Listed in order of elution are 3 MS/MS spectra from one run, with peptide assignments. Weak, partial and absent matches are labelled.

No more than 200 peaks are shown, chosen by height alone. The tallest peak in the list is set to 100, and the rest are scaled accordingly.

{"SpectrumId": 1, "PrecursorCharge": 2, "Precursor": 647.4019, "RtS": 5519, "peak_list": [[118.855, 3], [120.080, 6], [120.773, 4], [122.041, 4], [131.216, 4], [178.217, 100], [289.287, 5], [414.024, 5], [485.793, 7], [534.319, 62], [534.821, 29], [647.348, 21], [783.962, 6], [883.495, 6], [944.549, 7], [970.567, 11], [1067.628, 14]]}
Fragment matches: 970.57 y8; 485.79 y8²⁺; 1067.63 y9; 534.32 y9²⁺; 534.82 y9²⁺ isotope
Candidates, best first:
  LLPPLLQIVC(cam)K	low

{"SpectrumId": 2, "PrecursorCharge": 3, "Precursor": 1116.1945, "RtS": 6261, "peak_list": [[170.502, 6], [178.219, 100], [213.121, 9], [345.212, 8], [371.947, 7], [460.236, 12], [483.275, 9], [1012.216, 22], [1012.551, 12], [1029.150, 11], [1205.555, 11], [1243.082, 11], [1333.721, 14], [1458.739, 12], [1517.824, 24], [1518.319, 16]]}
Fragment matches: 345.21 y3; 460.24 y4; 1458.74 y12; 1243.08 y22²⁺; 1205.56 y21-H2O²⁺
Candidates, best first:
  IMQSSSEVGYDAMAGDFVNMVEK(gg)GIIDPTK	low

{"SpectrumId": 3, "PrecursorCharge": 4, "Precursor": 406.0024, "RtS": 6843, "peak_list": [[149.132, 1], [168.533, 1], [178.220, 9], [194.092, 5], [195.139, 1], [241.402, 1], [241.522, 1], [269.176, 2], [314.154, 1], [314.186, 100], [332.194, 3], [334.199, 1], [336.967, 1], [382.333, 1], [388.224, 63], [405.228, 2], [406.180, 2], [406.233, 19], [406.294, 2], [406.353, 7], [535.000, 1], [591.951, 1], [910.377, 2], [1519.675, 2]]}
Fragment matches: no ion series assigned
Candidates, best first: none found

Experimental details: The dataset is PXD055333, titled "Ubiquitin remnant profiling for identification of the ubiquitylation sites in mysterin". Organism: Homo sapiens. Conditions of this sample: strain: HEK293T; material: cells; genotype: mysterin RZ finger mutant (H4509A) overexpression; extract: K-ε-GG ubiquitin remnant peptide enrichment. The peptides result from digestion with trypsin. Spectra were acquired by HCD fragmentation; the instrument was Orbitrap Fusion Lumos.